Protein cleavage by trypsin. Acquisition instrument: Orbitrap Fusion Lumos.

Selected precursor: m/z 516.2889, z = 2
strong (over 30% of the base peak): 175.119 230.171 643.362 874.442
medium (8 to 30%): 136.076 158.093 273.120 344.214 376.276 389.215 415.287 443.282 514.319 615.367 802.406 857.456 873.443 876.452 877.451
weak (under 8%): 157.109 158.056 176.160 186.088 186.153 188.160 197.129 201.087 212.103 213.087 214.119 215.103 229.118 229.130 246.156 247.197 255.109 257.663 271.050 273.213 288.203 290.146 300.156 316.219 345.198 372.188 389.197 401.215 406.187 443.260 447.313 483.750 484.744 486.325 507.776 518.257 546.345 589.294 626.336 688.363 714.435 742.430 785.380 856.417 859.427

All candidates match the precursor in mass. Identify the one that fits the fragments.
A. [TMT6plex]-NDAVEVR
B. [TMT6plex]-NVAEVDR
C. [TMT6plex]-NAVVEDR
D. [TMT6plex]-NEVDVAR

[TMT6plex]-NVAEVDR, option B. For the b and y ions, the match counts are 4 for A, 12 for B, 8 for C and 5 for D.

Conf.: 0.99
Fragment annotation: y(1)-H2O = 157.109 | y(1)-NH3 = 158.093 | y(1) = 175.119 | int. AE = 201.087 | int. VD = 215.103 | int. EV = 229.118 | tag ion = 230.171 | y(2)-NH3 = 273.120 | y(2) = 290.146 | int. VAE = 300.156 | a(1) = 316.219 | b(1) = 344.214 | y(3)-NH3 = 372.188 | y(3) = 389.215 | a(2) = 415.287 | b(2) = 443.282 | a(3) = 486.325 | parent-NH3^2 = 507.776 | b(3) = 514.319 | y(4) = 518.257 | y(5) = 589.294 | a(4) = 615.367 | b(4)-NH3 = 626.336 | b(4) = 643.362 | y(6) = 688.363 | a(5) = 714.435 | b(5) = 742.430 | b(6) = 857.456